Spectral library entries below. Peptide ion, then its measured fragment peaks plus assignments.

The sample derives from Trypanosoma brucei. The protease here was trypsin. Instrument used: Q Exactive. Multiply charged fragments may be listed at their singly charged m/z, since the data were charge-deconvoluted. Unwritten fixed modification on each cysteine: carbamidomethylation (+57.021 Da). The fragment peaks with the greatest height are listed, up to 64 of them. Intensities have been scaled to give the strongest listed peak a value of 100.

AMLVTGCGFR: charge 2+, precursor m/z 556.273
697.309   100 (y6)
796.378   62 (y7)
203.085   58 (b2)
909.462   45 (y8)
175.090   35 (a2)
127.087   31
596.262   29 (y5)
316.169   27 (b3)
120.081   19 (immonium F)
185.165   16 (int(LV-CO))
479.256   14
175.119   14 (y1)
129.103   10
577.309   8
213.160   6 (int(LV))
742.886   6
217.137   5 (int(ML-CO))
136.076   5
678.360   5
778.394   5
539.243   4 (y4)
759.377   4
271.147   4
221.128   4
245.131   3 (int(ML))
676.340   3
157.134   3
826.406   3
653.282   3
891.443   3
158.092   3 (y1-NH3)
996.504   3
173.129   3 (int(VT-CO))
333.189   3
260.140   3
719.367   3
104.054   3 (immonium M)
201.124   3 (int(VT))
680.284   2 (y6-NH3)
379.209   2 (y3)
110.072   2
102.055   2
779.349   2 (y7-NH3)
289.158   2
522.213   2 (y4-NH3)
1466.734   2
620.302   2
133.044   2 (immonium C(cam))
183.149   2
185.129   2
314.207   2 (int(LVT))
147.113   2
230.114   2
171.112   2
891.453   2 (y8-H2O)
579.236   2 (y5-NH3)
159.077   2 (int(TG))
387.241   2
400.231   2
115.087   1
296.198   1 (int(LVT-H2O))
288.135   1
343.198   1
559.320   1
Est. probability: 0.99